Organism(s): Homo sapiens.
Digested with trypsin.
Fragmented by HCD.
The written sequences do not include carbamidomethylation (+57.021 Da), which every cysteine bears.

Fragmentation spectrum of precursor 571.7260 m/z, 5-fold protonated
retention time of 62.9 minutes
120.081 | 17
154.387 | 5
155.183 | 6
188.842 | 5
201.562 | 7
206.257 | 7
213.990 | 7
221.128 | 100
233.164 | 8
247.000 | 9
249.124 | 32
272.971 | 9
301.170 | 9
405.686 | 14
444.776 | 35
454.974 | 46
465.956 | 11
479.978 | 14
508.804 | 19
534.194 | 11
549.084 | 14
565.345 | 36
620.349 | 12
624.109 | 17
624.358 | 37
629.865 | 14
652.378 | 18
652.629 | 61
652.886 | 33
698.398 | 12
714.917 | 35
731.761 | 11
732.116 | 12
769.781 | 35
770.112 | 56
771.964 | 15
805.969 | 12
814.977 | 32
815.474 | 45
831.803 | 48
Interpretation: TFIWDVKAHKSIGLELQFSIPRLR
Reliability: probable, 90%
Next best: none close
Monoisotopic mass: 2853.6018 Da | Explained intensity: 56% | Backbone bonds with an ion: 9 of 23 | Taxon: Homo sapiens | Residues whose order the peaks leave open: T1-F2, D5-K10, S11-I12, G13-L14, F18-R24
Fragment annotation:
120.081 | 17 = immonium F
154.387 | 5 = ?
155.183 | 6 = ?
188.842 | 5 = ?
201.562 | 7 = ?
206.257 | 7 = ?
213.990 | 7 = ?
221.128 | 100 = a2
233.164 | 8 = ?
247.000 | 9 = ?
249.124 | 32 = b2
272.971 | 9 = ?
301.170 | 9 = ?
405.686 | 14 = ?
444.776 | 35 = y7++
454.974 | 46 = ?
465.956 | 11 = ?
479.978 | 14 = ?
508.804 | 19 = y8++
534.194 | 11 = ?
549.084 | 14 = ?
565.345 | 36 = y9++
620.349 | 12 = ?
624.109 | 17 = ?
624.358 | 37 = ?
629.865 | 14 = y10++
652.378 | 18 = ?
652.629 | 61 = ?
652.886 | 33 = ?
698.398 | 12 = ?
714.917 | 35 = y12++
731.761 | 11 = ?
732.116 | 12 = ?
769.781 | 35 = y20+++
770.112 | 56 = y20+++ 13C
771.964 | 15 = ?
805.969 | 12 = y14-H2O++
814.977 | 32 = y14++
815.474 | 45 = y14++ 13C
831.803 | 48 = y21+++